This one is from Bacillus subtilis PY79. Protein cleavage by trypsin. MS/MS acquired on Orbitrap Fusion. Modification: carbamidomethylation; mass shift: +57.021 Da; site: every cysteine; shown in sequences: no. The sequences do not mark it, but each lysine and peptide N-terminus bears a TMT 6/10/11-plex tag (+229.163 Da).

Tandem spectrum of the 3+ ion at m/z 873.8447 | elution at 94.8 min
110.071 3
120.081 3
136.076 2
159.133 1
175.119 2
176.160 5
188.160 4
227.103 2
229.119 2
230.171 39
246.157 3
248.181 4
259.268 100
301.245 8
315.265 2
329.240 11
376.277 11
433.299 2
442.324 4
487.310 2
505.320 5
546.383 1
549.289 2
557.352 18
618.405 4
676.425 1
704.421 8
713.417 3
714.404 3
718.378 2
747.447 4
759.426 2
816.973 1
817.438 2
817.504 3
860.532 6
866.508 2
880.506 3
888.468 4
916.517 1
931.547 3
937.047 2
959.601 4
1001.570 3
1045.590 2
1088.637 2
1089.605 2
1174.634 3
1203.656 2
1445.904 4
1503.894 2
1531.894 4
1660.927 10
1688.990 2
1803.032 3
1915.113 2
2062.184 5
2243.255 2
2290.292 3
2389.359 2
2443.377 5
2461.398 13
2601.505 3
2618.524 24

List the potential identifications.
VIDFINNEKEVLEIEK
Reliability: very high, 99%
Competing matches: n/a

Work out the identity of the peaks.
376.28 y1; 505.32 y2; 618.41 y3; 747.45 y4; 860.53 y5; 959.60 y6; 1088.64 y7; 1445.90 y8; 1688.99 y10; 1803.03 y11; 1089.61 y14²⁺; 329.24 b1; 442.32 b2; 557.35 b3; 704.42 b4; 817.50 b5; 931.55 b6; 1045.59 b7; 1174.63 b8; 1531.89 b9; 1660.93 b10; 880.51 b11²⁺; 937.05 b12²⁺; 1001.57 b13²⁺; 487.31 y2-H2O; 301.25 a1; 676.43 a4; 1503.89 a9; 120.08 immonium F; 230.17 intact tag

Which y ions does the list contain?
y1, y2, y3, y4, y5, y6, y7, y8, y10, y11 and y14.

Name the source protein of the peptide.
Lon protease 1 (lon1, P37945), residues 194 to 209.

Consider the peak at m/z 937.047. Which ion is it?
m/z 937.047 represents b12²⁺, namely the first 12 residues (VIDFINNEKEVL), charge 2+.